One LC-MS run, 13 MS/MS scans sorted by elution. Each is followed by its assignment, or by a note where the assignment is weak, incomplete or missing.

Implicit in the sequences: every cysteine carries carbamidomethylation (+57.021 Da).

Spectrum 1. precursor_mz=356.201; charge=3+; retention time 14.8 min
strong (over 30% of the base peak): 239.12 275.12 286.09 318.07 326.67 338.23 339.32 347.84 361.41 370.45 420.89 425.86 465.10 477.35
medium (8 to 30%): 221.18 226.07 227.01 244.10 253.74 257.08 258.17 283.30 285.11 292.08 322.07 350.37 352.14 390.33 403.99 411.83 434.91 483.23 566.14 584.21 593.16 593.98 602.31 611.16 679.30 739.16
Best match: ILTHTE(-18.01)DKK
Assignment confidence: 0.45
Could also be: ILTHT(-18.01)EDKK (prob. 0.35); ILTHTED(-18.01)KK (prob. 0.05)
Fragment assignments, taking the likeliest candidate: 257.08: y2-H2O | 275.12: y2 | 339.32: b6++ | 350.37: precursor-H2O+++ | 370.45: y6++ | 390.33: y3 | 420.89: y7++ | 465.10: b4 | 477.35: y8++ | 566.14: b5 | 602.31: y5 | 739.16: y6

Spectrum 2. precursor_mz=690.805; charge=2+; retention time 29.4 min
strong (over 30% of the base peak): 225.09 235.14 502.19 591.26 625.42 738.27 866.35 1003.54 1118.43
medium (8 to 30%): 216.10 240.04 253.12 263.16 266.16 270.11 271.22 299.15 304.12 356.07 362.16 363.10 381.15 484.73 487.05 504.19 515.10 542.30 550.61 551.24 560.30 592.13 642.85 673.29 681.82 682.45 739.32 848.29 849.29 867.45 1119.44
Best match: MMN(+0.98)HQFSSLER
Assignment confidence: 0.99
Fragment assignments: 235.14: a2 | 263.16: b2 | 304.12: y2 | 487.05: a4 | 502.19: y8++ | 504.19: y4 | 515.10: b4 | 591.26: y5 | 592.13: y5 13C | 625.42: y10++ | 681.82: precursor-H2O++ | 738.27: y6 | 739.32: y6 13C | 849.29: a7 or y7-NH3 | 866.35: y7 | 867.45: y7 13C | 1003.54: y8 | 1118.43: y9 | 1119.44: y9 13C

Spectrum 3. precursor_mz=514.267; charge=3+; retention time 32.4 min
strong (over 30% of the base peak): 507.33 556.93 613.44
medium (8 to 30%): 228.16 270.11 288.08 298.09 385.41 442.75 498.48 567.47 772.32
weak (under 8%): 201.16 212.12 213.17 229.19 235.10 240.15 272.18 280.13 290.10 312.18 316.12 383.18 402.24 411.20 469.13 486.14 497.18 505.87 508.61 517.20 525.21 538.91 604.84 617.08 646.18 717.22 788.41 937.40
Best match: EWIVEN(+0.98)QVNRPR
Assignment confidence: 0.85
Could also be: EWIVENQVN(+0.98)RPR (prob. 0.05)
Fragment assignments, taking the likeliest candidate: 272.18: y2 | 288.08: a2 | 298.09: b2-H2O | 316.12: b2 | 385.41: y6++ | 442.75: y7++ | 498.48: y8-H2O++ | 507.33: y8++ | 556.93: y9++ | 613.44: y10++ | 772.32: b6

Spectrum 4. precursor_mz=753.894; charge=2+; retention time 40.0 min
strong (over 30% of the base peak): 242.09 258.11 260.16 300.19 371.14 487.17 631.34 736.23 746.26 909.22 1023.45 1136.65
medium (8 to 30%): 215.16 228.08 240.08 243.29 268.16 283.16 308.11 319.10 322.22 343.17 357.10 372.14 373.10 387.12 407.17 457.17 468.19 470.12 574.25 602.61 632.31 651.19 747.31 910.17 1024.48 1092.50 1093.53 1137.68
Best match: LAGELNYN(+0.98)GSNILK
Assignment confidence: 0.95
Fragment assignments: 242.09: b3 | 260.16: y2 | 343.17: a4 | 371.14: b4 | 372.14: b4 13C | 373.10: y3 | 487.17: y4 | 574.25: y5 | 631.34: y6 | 632.31: y6 13C | 746.26: y7 | 747.31: y7 13C | 909.22: y8 | 910.17: y8 13C | 1023.45: y9 | 1024.48: y9 13C | 1136.65: y10 | 1137.68: y10 13C

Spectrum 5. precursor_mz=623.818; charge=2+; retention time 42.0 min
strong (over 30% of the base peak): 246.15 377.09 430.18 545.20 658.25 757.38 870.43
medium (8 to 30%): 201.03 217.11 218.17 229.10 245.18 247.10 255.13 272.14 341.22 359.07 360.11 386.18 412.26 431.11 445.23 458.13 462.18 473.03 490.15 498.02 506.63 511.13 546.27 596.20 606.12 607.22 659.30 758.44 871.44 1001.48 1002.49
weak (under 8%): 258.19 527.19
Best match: MNMLVIN(+0.98)GTPR
Assignment confidence: 0.99
Fragment assignments: 229.10: b2-NH3 | 246.15: b2 | 255.13: y2-NH3 | 272.14: y2 | 359.07: b3-H2O | 377.09: b3 | 412.26: y4-H2O | 430.18: y4 | 431.11: y4 13C | 462.18: a4 | 490.15: b4 | 527.19: y5-H2O | 545.20: y5 | 546.27: y5 13C | 658.25: y6 | 659.30: y6 13C | 757.38: y7 | 758.44: y7 13C | 870.43: y8 | 871.44: y8 13C | 1001.48: y9 | 1002.49: y9 13C

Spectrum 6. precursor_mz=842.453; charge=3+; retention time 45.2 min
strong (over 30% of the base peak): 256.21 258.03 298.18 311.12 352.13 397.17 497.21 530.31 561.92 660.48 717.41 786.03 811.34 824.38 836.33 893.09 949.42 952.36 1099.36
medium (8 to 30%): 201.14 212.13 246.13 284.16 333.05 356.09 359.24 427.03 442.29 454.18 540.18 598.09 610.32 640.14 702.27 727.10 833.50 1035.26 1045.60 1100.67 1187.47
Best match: none found

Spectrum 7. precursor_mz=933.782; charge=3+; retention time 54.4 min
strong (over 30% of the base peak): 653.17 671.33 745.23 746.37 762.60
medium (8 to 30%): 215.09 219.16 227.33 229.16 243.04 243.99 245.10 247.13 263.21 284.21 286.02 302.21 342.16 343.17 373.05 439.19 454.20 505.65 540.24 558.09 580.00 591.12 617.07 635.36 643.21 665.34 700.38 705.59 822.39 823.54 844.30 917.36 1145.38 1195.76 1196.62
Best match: FVDECHQQNIGVILDWVPGHFCK isolated at M+1
Assignment confidence: 0.80
Fragment assignments: 247.13: b2 | 373.05: y6++ | 454.20: y3 | 591.12: y4 | 671.33: y17+++ | 745.23: y6 | 746.37: y6 13C | 844.30: y7 | 1145.38: y9

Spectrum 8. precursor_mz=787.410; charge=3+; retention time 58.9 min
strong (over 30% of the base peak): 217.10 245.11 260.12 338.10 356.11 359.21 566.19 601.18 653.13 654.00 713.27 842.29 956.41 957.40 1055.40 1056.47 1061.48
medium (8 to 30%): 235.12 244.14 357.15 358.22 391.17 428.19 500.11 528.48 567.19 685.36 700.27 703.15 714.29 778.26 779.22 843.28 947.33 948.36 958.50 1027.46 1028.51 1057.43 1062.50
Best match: AFHPIFENVPFN(-17.03)SVNSFAVLK
Assignment confidence: 0.40
Could also be: AFHPIFENVPFNSVN(-17.03)SFAVLK (prob. 0.30)
Fragment assignments, taking the likeliest candidate: 260.12: y2 | 338.10: b3-H2O | 356.11: b3 | 359.21: y3 | 528.48: b9++ | 566.19: b5 | 653.13: y12++ | 703.15: y13++ | 713.27: b6 | 714.29: b6 13C | 778.26: y7 | 842.29: b7 | 956.41: b8 | 957.40: b8 13C | 1027.46: a9 | 1055.40: b9 | 1061.48: y10 | 1062.50: y10 13C

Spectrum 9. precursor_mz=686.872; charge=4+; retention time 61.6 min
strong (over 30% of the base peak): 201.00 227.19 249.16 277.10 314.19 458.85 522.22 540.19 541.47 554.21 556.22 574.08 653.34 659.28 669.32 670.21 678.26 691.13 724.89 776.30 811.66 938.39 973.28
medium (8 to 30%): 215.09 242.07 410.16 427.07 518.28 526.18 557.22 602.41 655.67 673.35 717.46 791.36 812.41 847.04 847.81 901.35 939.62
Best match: SDTLHVVGELAAGIAHEIRNPMTALK isolated at M+1
Assignment confidence: 0.90
Fragment assignments: 242.07: y2-H2O | 526.18: b10++ or a5 | 541.47: y15+++ | 554.21: b5 | 653.34: b6 | 655.67: y11++ | 673.35: b14-H2O++ | 691.13: y12++ | 791.36: b8-H2O | 811.66: y15++ | 847.04: y16++ | 938.39: b9

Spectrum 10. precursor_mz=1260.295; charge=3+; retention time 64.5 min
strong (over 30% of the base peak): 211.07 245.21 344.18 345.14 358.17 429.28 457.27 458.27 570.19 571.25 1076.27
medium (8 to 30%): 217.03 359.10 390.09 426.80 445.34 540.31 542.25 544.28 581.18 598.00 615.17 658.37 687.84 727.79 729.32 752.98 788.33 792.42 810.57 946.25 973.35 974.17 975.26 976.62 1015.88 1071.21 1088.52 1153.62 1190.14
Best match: IPFVISCQGQEAAQVGAAFALDREMDYVLPYYR isolated at M+1
Assignment confidence: 0.85
Fragment assignments: 211.07: b2 | 358.17: b3 | 429.28: a4 | 457.27: b4 | 542.25: a5 | 570.19: b5 | 581.18: y4-NH3 | 752.98: y11++ | 792.42: y6-H2O | 810.57: y6 or y12++ | 973.35: y7 | 1071.21: b21-H2O++ | 1088.52: y8 | 1190.14: y31+++

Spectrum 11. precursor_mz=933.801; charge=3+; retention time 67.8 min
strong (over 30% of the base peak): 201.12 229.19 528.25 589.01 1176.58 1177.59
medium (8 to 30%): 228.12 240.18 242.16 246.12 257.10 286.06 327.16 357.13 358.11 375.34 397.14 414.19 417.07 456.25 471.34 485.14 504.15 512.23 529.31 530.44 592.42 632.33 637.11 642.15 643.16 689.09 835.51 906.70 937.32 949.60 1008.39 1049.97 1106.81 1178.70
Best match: DLQQTDSISWTFLSPAAFFDPAGKR isolated at M+1
Assignment confidence: 0.99
Fragment assignments: 201.12: a2 | 229.19: b2 | 286.06: y2-NH3 | 357.13: b3 | 414.19: y4-NH3 | 485.14: b4 | 528.25: y5 | 529.31: y5 13C | 589.01: y11++ | 632.33: y12++ | 643.16: y6 | 689.09: y13++ | 937.32: y8 | 949.60: y17++ | 1008.39: y9 | 1049.97: y19++ | 1106.81: y20++ | 1176.58: y11 | 1177.59: y11 13C

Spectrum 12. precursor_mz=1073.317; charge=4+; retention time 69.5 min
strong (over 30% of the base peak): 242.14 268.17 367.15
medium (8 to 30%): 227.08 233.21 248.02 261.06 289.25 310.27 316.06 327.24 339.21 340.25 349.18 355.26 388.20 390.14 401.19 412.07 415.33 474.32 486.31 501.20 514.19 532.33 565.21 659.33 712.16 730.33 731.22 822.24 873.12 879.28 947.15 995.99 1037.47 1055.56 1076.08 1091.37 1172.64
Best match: GLAIPIVLDQNYEIVTTCHVQGIPSFCLLSQYGQIITK isolated at M+1
Assignment confidence: 0.80
Fragment assignments: 242.14: b3 | 248.02: y2 | 355.26: b4 | 474.32: y4 | 565.21: b6 | 659.33: y6 | 822.24: y7 | 1037.47: y9

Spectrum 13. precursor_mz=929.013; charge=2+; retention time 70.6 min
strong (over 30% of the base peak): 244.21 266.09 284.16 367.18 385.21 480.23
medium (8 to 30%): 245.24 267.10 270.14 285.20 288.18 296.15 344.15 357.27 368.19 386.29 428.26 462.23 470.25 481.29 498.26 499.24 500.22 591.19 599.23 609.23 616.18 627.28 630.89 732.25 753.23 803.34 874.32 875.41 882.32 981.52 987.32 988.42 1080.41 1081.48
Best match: PSVTIEPVSYWVAALPK
Assignment confidence: 0.99
Fragment assignments: 244.21: y2 | 266.09: b3-H2O | 284.16: b3 | 357.27: y3 | 367.18: b4-H2O | 368.19: b4-H2O 13C | 385.21: b4 | 386.29: b4 13C | 428.26: y4 | 470.25: a5 | 480.23: b5-H2O | 498.26: b5 | 499.24: y5 | 609.23: b6-H2O | 627.28: b6

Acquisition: organism=Bacillus subtilis subsp. subtilis NCIB 3610 = ATCC 6051 = DSM 10. Conditions of this sample: strain: NCIB 3610; material: pellicle biofilm cells; time: 32 h. Proteins were digested with trypsin. Fragmented using HCD. Low-resolution MS/MS; allow 0.5 m/z on fragment masses.